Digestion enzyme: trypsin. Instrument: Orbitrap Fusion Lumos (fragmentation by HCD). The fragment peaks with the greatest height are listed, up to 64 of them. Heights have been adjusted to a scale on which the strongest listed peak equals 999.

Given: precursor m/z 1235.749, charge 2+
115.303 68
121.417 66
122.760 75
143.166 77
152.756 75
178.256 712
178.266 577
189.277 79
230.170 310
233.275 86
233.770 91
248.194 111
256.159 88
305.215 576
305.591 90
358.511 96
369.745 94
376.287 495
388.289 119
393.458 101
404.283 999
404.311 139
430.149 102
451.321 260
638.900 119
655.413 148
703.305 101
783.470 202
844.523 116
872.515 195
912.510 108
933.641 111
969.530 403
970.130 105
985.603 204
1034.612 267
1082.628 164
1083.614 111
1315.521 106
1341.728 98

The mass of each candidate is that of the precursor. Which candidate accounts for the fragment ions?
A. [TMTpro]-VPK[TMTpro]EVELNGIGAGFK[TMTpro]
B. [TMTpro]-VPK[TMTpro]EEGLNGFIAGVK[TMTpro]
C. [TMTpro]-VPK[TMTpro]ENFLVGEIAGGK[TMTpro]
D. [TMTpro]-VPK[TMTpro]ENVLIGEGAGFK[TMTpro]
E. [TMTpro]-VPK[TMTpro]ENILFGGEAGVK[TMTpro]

[TMTpro]-VPK[TMTpro]ENVLIGEGAGFK[TMTpro] (D). b and y ions matched in the spectrum: 6 for A, 3 for B, 4 for C, 9 for D and 3 for E.

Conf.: secure
Fragment annotation:
* 451.32 = y1+ +K[TMTpro]
* 655.41 = y3+ +GF
* 783.47 = y5+ +GA
* 912.51 = y6+ +E
* 969.53 = y7+ +G
* 1082.63 = y8+ +I
* 404.28 = b1+ +[TMTpro]-V
* 933.64 = b3+ +PK[TMTpro]
* 844.52 = b10++
* 376.29 = a1+
* 872.52 = internal-PK[TMTpro]ENV
* 985.60 = internal-PK[TMTpro]ENVL
* 305.22 = intact tag